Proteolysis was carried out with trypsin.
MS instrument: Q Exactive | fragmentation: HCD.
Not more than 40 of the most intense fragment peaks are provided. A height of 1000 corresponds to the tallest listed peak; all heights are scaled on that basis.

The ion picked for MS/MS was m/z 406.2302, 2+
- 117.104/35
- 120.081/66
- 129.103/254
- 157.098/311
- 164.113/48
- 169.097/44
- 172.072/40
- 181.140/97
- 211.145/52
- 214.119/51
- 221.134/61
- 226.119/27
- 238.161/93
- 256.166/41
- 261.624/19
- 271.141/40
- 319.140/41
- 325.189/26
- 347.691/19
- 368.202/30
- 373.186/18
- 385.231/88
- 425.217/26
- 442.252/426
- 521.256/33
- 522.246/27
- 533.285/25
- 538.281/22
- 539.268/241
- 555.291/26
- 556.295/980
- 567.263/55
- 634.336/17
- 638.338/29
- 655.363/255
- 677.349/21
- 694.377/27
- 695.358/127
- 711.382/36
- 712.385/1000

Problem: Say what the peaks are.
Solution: {"181.140": "y1 +R[Label:13C(6)]", "238.161": "y2 +G", "385.231": "y3 +F", "442.252": "y4 +G", "556.295": "y5 +N", "655.363": "y6 +V", "712.385": "y7 +G", "157.098": "b2 +VG", "256.166": "b3 +V", "164.113": "y1-NH3", "221.134": "y2-NH3", "368.202": "y3-NH3", "539.268": "y5-NH3", "638.338": "y6-NH3", "695.358": "y7-NH3", "129.103": "a2", "172.072": "internal NG", "214.119": "internal VN", "271.141": "internal GVN", "319.140": "internal NGF", "120.081": "imm. F"}

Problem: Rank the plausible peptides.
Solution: VGVNGFGR[Label:13C(6)] (confidence 99%)

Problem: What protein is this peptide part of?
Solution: Glyceraldehyde-3-phosphate dehydrogenase (GAPDH, P04406), residues 6 to 13.

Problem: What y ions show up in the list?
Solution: y1, y2, y3, y4, y5, y6 and y7.